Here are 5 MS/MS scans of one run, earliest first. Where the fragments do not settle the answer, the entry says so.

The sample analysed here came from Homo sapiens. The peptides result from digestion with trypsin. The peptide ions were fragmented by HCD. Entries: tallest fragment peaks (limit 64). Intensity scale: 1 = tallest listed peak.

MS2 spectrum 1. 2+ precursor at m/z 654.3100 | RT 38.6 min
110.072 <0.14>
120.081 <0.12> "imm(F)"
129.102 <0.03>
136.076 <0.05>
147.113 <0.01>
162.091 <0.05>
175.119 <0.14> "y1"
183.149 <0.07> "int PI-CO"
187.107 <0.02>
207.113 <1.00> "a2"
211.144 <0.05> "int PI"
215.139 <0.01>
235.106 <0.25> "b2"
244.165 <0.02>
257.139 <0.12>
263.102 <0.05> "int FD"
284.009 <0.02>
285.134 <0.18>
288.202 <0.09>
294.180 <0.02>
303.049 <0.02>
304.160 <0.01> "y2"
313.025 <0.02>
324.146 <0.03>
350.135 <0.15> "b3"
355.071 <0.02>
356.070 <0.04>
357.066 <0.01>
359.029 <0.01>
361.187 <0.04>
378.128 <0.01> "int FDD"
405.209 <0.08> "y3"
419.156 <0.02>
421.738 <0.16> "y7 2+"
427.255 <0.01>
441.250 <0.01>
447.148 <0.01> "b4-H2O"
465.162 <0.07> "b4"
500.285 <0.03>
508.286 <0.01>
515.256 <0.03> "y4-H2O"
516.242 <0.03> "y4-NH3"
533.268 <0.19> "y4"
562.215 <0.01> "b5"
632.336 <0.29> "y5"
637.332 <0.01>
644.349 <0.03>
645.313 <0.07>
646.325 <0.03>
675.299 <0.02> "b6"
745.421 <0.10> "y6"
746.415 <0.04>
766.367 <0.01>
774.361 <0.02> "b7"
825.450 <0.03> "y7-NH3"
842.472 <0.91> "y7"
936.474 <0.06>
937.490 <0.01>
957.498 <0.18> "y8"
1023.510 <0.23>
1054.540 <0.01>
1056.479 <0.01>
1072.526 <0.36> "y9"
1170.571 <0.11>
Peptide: SFDDPIVQTER as its M+1 isotope
Reliability: good, 90%
From protein: Heat shock 70 kDa protein 4L (HSPA4L, O95757)
Residues: 74-84
Observed mass: 1306.605 Da (M+1 peak)

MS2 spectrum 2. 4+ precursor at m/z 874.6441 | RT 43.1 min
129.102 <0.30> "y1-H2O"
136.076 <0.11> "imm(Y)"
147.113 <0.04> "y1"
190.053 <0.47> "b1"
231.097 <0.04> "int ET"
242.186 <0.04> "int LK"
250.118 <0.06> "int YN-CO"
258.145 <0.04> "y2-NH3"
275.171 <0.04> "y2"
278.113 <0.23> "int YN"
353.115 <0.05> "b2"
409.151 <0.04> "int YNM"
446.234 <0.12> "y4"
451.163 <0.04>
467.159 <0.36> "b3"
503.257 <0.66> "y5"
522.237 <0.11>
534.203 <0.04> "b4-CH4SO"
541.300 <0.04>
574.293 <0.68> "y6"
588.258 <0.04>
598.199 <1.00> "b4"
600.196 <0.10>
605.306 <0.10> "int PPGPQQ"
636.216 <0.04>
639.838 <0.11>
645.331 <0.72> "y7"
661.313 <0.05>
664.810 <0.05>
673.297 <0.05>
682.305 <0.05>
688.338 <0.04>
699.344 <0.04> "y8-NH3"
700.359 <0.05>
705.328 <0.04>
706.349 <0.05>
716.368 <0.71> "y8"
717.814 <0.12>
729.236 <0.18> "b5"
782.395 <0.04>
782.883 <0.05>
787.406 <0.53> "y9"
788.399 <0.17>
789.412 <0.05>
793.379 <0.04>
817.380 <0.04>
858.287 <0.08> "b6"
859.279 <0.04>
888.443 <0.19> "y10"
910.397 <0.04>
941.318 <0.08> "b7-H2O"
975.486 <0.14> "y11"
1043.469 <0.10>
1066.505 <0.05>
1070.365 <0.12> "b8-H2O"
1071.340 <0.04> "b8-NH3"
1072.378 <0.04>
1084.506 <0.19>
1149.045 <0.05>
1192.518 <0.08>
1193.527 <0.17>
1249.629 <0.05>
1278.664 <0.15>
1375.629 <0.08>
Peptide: (ac)-M(ox)YNMMETELKPPGPQQTSGGGGGNSTAAAAGGNQK
Reliability: good, 90%
Error: -0.8 ppm
From protein: Transcription factor SOX-2 (SOX2, P48431)
Residues: 1-35
Observed mass: 3494.547 Da

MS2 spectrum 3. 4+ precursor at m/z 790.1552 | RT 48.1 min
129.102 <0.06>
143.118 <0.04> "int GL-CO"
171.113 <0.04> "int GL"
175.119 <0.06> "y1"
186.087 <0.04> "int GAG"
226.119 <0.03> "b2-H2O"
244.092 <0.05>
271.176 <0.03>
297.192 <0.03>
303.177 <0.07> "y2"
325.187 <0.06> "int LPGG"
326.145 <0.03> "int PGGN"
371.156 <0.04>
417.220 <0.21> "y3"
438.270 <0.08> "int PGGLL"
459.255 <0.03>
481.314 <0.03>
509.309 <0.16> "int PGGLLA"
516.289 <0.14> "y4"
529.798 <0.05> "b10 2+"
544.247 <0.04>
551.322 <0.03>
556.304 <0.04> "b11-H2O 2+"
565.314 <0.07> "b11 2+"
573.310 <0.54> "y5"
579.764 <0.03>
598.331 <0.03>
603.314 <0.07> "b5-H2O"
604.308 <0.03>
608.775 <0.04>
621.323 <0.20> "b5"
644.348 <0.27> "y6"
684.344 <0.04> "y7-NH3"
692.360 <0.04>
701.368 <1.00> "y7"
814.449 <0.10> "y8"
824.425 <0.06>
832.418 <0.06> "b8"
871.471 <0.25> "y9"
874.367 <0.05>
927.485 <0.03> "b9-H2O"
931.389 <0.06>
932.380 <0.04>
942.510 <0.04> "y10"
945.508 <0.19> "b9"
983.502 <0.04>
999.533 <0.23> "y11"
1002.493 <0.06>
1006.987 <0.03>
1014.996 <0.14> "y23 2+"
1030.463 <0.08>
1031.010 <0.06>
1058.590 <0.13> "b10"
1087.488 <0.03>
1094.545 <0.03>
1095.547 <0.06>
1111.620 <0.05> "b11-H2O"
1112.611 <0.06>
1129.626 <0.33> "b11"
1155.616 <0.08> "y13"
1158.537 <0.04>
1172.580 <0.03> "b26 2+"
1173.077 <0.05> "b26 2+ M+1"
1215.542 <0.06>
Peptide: DKYTLPGGLLAPGGNSM(ox)ASGVGVGAGLGAGVNQR
Reliability: firm, 98%
Error: -2.2 ppm
From protein: Transcription factor SOX-2 (SOX2, P48431)
Residues: 123-156
Observed mass: 3156.592 Da

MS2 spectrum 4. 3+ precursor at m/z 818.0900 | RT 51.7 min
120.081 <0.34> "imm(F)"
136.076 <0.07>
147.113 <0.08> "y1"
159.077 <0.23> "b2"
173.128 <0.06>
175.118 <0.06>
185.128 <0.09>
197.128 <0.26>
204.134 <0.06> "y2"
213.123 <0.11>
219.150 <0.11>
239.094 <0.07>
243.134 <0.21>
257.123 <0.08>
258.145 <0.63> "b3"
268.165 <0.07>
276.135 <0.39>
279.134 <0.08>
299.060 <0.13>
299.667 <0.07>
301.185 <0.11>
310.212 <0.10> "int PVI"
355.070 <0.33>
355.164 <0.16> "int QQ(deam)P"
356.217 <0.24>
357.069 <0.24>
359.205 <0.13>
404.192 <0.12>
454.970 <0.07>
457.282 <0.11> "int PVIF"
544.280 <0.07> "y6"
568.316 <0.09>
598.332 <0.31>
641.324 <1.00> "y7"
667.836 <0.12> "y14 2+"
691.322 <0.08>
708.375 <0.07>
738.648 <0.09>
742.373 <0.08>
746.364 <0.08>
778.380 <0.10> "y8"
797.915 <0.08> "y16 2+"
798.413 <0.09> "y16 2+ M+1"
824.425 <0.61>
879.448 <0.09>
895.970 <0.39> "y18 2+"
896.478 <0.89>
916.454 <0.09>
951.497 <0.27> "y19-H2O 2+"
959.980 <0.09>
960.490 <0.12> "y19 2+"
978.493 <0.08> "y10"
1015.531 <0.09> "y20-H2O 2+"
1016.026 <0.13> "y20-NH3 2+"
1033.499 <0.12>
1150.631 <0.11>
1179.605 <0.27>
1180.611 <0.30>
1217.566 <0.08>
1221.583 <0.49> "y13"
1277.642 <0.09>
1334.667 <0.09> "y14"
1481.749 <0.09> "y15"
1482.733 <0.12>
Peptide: SAVFQQ(deam)PVIFLGADVTHPPAGDGK
Reliability: tentative, 60%
Alternative assignments: SAVFQQPVIFLGADVTHPPAGDGK as its M+1 isotope (speculative, 20%); SAVFQ(deam)QPVIFLGADVTHPPAGDGK (speculative, 15%)
From protein: Protein argonaute-1 (AGO1, Q9UL18)
Residues: 582-605
Observed mass: 2451.248 Da

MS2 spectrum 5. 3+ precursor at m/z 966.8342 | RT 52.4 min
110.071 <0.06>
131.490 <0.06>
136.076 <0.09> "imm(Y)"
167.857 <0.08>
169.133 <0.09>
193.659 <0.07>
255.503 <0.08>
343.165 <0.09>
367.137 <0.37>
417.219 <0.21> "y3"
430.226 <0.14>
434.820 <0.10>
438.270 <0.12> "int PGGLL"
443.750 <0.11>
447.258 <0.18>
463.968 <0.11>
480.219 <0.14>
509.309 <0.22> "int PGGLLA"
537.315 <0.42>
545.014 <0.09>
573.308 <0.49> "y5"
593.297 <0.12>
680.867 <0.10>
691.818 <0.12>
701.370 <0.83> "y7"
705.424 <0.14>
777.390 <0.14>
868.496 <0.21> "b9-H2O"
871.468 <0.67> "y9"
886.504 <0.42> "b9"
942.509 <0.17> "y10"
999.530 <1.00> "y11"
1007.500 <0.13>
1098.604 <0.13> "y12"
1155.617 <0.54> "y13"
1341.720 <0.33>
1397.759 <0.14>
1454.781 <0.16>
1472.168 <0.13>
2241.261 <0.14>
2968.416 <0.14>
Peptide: YTLPGGLLAPGGNSMASGVGVGAGLGAGVNQR
Reliability: good, 90%
Error: -0.3 ppm
From protein: Transcription factor SOX-2 (SOX2, P48431)
Residues: 125-156
Observed mass: 2897.481 Da